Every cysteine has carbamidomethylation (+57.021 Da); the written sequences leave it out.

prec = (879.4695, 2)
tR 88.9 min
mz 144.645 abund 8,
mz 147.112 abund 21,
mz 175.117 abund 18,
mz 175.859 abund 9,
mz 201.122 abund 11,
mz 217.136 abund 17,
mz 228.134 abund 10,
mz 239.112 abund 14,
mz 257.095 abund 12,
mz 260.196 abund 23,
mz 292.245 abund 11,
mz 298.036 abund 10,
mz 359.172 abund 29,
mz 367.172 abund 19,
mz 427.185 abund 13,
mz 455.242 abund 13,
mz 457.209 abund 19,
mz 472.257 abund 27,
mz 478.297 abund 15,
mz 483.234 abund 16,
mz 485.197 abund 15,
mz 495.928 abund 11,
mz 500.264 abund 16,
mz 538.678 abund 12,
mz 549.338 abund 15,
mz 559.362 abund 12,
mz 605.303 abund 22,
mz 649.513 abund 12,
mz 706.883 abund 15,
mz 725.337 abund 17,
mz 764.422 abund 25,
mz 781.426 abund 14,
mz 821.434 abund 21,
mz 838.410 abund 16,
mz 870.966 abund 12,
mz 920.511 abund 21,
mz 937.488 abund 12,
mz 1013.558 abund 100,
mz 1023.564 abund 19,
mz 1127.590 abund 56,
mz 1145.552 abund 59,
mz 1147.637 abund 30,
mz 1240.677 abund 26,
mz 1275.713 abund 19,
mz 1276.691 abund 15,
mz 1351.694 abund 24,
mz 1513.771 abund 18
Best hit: MITHQNIVSNAAAFLK - high, 99%
Mods: none
Formula: C78H128N22O22S
Calculated mass: 1756.9294 Da
Mass error: -2.8 ppm
Explained intensity: 35%
Bonds covered: 11 of 15
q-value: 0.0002
Protein match: Long-chain-fatty-acid--CoA ligase 5 (ACSL5, Q9ULC5)
Position in protein: 272-287
Protein's organism: Homo sapiens
Precursor neutral mass: 1756.924 Da
Fragment matches: y1 = 147.11; a2 = 217.14; y2 = 260.20; internal THQ = 367.17; a4 = 455.24; y4 = 478.30; b4 = 483.23; y5 = 549.34; b11++ = 605.30; y13++ = 706.88; b6 = 725.34; b7 = 838.41; precursor-NH3++ = 870.97; y9 = 920.51; b8 = 937.49; y11 = 1147.64; y12 = 1275.71; b13 = 1351.69

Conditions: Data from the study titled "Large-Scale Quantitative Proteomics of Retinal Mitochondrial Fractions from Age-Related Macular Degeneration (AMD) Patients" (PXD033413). Taxon: Homo sapiens. Recorded for this sample: material: retinal pigment epithelium, organelle-enriched fraction; clinical group: early AMD (Minnesota Grading System stage 2). Digestion: trypsin. Measured on Orbitrap Fusion Lumos.